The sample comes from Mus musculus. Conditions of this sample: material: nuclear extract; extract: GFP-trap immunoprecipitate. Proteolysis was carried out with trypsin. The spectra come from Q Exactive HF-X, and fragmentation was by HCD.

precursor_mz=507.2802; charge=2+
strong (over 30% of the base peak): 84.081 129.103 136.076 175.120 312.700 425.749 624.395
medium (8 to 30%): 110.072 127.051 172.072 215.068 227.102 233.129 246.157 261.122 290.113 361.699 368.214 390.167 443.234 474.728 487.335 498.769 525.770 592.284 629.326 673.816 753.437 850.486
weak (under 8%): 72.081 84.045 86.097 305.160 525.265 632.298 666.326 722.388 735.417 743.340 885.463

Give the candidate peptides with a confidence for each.
YPEHAIRK
Probability correct: 98%
Other contenders: n/a

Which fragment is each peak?
136.076 (imm. Y), 425.749 (y7++), 129.103 (y1-H2O), 84.081 (imm. K-NH3), 312.700 (y5++), 624.395 (y5), 753.437 (y6), 110.072 (imm. H), 487.335 (y4), 233.129 (a2), 227.102 (int. PE), 368.214 (y6-H2O++), 261.122 (b2), 498.769 (p-NH3++), 850.486 (y7), 390.167 (b3), 84.045 (imm. E-H2O), 86.097 (imm. L/I)

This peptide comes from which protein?
DNA replication licensing factor MCM5 (Mcm5, P49718), residues 703 to 710.